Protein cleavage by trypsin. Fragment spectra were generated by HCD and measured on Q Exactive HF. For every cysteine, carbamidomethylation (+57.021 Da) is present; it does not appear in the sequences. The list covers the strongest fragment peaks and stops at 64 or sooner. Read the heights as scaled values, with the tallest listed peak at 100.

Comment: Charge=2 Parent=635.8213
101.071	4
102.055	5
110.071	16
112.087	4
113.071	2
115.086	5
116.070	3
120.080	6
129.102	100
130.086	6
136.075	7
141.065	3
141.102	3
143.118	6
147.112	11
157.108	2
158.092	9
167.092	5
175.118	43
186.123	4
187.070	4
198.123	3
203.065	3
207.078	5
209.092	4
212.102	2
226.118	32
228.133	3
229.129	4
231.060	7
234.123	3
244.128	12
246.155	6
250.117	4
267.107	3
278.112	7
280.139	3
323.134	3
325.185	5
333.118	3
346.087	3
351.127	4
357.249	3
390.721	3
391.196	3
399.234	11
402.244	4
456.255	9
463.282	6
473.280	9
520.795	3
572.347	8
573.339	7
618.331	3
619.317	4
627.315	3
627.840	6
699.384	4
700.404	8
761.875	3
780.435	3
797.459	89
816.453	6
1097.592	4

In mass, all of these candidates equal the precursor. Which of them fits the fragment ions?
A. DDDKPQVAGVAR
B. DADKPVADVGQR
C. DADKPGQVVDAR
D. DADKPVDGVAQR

Best fit: A

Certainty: near certain, 99%
Marked peaks: 175.118 -> y1 | 246.155 -> y2 | 402.244 -> y4 | 473.280 -> y5 | 572.347 -> y6 | 700.404 -> y7 | 797.459 -> y8 | 399.234 -> y8^2+ | 463.282 -> y9^2+ | 520.795 -> y10^2+ | 231.060 -> b2 | 346.087 -> b3 | 157.108 -> y1-H2O | 158.092 -> y1-NH3 | 229.129 -> y2-NH3 | 456.255 -> y5-NH3 | 780.435 -> y8-NH3 | 390.721 -> y8-NH3^2+ | 203.065 -> a2 | 198.123 -> int PQ-CO | 226.118 -> int PQ | 228.133 -> int QV | 244.128 -> int DK | 325.185 -> int PQV | 101.071 -> Q immonium | 112.087 -> R-NH3 immonium